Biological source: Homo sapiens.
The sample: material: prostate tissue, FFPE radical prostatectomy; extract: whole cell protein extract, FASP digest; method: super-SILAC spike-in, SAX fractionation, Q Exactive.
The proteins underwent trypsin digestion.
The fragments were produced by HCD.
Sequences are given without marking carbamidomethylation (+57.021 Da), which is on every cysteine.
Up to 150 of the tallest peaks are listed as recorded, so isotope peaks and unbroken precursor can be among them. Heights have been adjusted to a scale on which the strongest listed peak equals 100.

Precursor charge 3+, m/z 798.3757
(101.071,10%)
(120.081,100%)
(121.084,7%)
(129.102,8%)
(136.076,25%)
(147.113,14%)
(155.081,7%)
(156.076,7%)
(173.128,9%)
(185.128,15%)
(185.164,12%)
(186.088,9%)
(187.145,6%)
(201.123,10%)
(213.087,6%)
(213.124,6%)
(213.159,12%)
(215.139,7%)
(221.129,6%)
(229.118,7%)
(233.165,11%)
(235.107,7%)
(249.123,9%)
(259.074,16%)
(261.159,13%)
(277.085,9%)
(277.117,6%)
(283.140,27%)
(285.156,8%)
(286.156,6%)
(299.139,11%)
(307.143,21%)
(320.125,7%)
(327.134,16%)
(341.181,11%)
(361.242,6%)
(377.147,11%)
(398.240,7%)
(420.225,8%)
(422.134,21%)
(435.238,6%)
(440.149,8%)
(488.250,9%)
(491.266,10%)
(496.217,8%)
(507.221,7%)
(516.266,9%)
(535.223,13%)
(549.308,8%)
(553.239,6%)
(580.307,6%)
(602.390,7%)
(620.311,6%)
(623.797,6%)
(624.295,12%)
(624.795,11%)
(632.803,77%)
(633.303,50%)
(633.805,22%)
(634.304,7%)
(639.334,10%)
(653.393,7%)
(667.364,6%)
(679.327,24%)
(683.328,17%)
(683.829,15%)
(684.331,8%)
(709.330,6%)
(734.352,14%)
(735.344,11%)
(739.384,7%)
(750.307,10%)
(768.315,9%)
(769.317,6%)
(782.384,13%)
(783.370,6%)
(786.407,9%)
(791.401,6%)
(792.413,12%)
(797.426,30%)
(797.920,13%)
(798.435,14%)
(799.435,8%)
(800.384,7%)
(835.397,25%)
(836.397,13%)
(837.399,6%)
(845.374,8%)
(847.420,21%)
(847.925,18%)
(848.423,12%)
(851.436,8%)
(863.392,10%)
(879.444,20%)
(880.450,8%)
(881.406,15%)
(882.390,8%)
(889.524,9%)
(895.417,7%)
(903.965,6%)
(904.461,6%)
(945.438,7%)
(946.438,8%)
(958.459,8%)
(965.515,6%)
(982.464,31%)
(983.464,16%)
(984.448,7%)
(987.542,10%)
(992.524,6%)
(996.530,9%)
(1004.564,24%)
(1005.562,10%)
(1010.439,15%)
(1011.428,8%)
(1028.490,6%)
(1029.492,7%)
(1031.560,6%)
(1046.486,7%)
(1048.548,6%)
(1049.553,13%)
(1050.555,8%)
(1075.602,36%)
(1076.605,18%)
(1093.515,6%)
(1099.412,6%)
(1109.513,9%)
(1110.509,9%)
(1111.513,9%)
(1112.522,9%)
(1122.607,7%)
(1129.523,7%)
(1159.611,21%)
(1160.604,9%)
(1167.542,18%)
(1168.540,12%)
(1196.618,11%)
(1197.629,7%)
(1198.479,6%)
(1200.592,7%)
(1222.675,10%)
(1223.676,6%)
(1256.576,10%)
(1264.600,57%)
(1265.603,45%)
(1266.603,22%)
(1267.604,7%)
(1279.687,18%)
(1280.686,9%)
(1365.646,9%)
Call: EM[+15.9949]YLQSLFTPGQFTNEALCK
Match confidence: 99%
Other possibilities: n/a
Modified residues: oxidation on M2; Calculated mass: 2392.1079 Da; Bonds covered: 15 of 19; Protein: Nuclear pore complex protein Nup160 (NUP160, Q12769)
What each peak is: 101.07 -> Q immonium; 120.08 -> F immonium; 121.08 -> F immonium iso1; 129.10 -> y1-H2O; 136.08 -> Y immonium; 147.11 -> y1; 155.08 -> PG internal; 173.13 -> SL-CO internal; 185.13 -> AL internal; 186.09 -> GQ internal; 201.12 -> SL internal; 213.09 -> b2-CH4SO; 221.13 -> FT-CO internal; 233.17 -> LF-CO internal; 249.12 -> FT internal; 259.07 -> b2-H2O; 261.16 -> LF internal; 277.09 -> b2; 283.14 -> PGQ internal; 307.14 -> y2; 420.23 -> y3; 422.13 -> b3-H2O; 440.15 -> b3; 491.27 -> y4; 535.22 -> b4-H2O; 620.31 -> y5; 623.80 -> y11-H2O++; 624.30 -> y11-NH3++; 624.80 -> y11-NH3++ iso1; 632.80 -> y11++; 633.30 -> y11++ iso1; 633.81 -> y11++ iso2; 634.30 -> y11++ iso3; 683.33 -> y12++; 683.83 -> y12++ iso1; 684.33 -> y12++ iso2; 734.35 -> y6; 750.31 -> b6-H2O; 768.32 -> b6; 769.32 -> b6 iso1; 835.40 -> y7; 836.40 -> y7 iso1; 837.40 -> y7 iso2; 863.39 -> b7-H2O; 881.41 -> b7; 982.46 -> y8; 983.46 -> y8 iso1; 1111.51 -> b9-H2O; 1112.52 -> b9-H2O iso1; 1129.52 -> b9; 1167.54 -> y10; 1168.54 -> y10 iso1; 1264.60 -> y11; 1265.60 -> y11 iso1; 1266.60 -> y11 iso2; 1267.60 -> y11 iso3; 1365.65 -> y12